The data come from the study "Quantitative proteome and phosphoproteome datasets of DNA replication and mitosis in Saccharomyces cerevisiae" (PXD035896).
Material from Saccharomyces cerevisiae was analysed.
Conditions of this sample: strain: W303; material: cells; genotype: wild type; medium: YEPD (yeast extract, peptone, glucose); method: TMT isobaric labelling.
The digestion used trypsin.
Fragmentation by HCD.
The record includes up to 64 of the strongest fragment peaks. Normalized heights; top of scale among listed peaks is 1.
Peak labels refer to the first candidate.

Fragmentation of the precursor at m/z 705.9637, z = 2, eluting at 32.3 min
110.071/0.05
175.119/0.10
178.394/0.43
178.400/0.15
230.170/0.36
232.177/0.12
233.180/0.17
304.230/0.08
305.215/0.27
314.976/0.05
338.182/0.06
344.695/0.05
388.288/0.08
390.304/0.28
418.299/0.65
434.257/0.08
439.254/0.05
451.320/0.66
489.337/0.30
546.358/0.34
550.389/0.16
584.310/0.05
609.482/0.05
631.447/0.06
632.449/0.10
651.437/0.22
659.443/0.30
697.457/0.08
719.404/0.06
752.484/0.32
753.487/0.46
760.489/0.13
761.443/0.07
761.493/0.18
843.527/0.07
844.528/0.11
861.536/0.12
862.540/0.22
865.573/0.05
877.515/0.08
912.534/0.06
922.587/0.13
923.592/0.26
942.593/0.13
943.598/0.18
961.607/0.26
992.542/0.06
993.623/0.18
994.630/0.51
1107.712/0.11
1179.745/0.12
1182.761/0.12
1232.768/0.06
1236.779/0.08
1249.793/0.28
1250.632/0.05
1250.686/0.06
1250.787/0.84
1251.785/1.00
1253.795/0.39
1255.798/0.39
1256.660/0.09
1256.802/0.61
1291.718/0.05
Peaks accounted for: 305.22 is cleaved tag; 390.30 is a1; 418.30 is b1; 451.32 is y1; 489.34 is b2; 546.36 is b3; 550.39 is y2; 631.45 is a4; 651.44 is y3; 659.44 is b4; 697.46 is parent-NH3++; 752.48 is y4; 760.49 is b5; 843.53 is b6-H2O; 861.54 is b6; 865.57 is y5; 922.59 is y6; 942.59 is b7-H2O; 993.62 is y7
Putative peptide: (tmtpro)-LAGITTVK(tmtpro) (prob. 0.99)
Error: +1.8 ppm; Share of listed intensity explained: 34%; Bond coverage: 7 of 7; From protein: Aconitate hydratase, mitochondrial (ACO1, P19414); Residues: 247-254; Measured neutral mass: 1409.913 Da; Order not fixed by the main ion series: none